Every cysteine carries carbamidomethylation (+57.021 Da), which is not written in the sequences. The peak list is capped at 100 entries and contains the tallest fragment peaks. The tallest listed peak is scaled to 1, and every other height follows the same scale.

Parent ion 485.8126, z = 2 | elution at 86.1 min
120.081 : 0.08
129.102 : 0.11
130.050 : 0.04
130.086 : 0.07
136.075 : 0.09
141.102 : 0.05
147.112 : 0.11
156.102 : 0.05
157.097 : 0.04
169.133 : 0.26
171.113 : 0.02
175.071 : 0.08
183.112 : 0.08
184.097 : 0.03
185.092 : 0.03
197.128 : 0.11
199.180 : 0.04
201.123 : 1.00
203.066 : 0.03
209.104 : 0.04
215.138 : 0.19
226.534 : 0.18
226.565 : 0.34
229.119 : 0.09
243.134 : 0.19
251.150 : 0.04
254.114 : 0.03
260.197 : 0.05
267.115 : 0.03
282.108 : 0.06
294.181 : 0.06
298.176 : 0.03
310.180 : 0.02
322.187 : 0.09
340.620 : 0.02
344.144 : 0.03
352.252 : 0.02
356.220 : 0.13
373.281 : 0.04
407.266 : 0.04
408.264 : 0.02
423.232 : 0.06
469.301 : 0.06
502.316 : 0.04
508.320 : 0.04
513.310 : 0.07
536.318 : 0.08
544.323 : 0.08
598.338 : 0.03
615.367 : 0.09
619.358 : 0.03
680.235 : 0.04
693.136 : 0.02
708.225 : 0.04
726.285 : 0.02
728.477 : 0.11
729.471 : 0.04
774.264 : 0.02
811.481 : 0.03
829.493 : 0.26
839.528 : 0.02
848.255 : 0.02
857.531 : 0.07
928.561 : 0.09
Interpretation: IELIELIK
Confidence: near certain
Molecular formula: C46H83N9O13; Calculated mass: 969.6110 Da; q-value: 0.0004; Protein: HAD family hydrolase (CBS1_04765, A0ABX5QRK2); Residues: 107-114; Species: Fervidobacterium changbaicum; Residues whose order the peaks leave open: none
Peak identities: {"y1-H2O": 129.10, "y1-NH3": 130.09, "y1": 147.11, "a2": 215.14, "b2": 243.13, "y2": 260.20, "b3": 356.22, "y3": 373.28, "b4": 469.30, "y4": 502.32, "b5": 598.34, "y6": 728.48, "y7-H2O": 839.53, "y7": 857.53}

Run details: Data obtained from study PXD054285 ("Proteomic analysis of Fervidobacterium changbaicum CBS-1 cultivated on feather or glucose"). The sample material stems from Fervidobacterium changbaicum. Digested with trypsin. The instrument was Orbitrap Exploris 480.